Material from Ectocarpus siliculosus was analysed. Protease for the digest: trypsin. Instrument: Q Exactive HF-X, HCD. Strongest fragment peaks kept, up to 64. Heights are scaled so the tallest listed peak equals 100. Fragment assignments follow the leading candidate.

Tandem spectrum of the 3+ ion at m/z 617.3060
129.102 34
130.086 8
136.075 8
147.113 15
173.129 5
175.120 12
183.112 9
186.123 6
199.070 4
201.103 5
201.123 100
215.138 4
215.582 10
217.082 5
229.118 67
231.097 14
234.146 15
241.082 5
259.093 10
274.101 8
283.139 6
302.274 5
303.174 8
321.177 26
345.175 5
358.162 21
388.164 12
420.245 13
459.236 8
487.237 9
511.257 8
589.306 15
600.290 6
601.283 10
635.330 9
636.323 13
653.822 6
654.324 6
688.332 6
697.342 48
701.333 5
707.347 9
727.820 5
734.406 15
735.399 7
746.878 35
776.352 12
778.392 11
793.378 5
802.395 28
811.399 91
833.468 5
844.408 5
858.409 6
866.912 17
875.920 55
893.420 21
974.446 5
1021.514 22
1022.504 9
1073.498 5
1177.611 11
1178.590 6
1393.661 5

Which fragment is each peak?
147.113 (y1 +K), 234.146 (y2 +S), 321.177 (y3 +S), 420.245 (y4 +V), 636.323 (y6 +SE), 778.392 (y8 +AA), 893.420 (y9 +D), 1021.514 (y10 +K), 511.257 (y10++), 1177.611 (y12 +GV), 589.306 (y12++), 653.822 (y13++ +E), 697.342 (y14++ +S), 746.878 (y15++ +V), 811.399 (y16++ +E), 875.920 (y17++ +E), 229.118 (b2 +VE), 358.162 (b3 +E), 129.102 (y1-H2O), 130.086 (y1-NH3), 345.175 (y7-H2O++), 688.332 (y14-H2O++), 802.395 (y16-H2O++), 866.912 (y17-H2O++), 201.123 (a2), 199.070 (SE-H2O internal), 217.082 (SE internal), 231.097 (EE-CO internal), 241.082 (EE-H2O internal), 259.093 (EE internal), 274.101 (SEG internal), 654.324 (y13++ isotope)

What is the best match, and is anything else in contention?
VEEVSEGVKDAASEVSSK
Reliability: 0.99

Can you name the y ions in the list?
y1, y2, y3, y4, y6, y8, y9, y10, y12, y13, y14, y15, y16 and y17.

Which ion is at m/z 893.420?
The ion y9 gives the peak at m/z 893.420; it corresponds to the last 9 residues (DAASEVSSK), charge 1+.

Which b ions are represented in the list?
b2 and b3.

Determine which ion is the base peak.
At m/z 201.123 the ion is a2, which denotes the first 2 residues (VE), charge 1+, minus CO.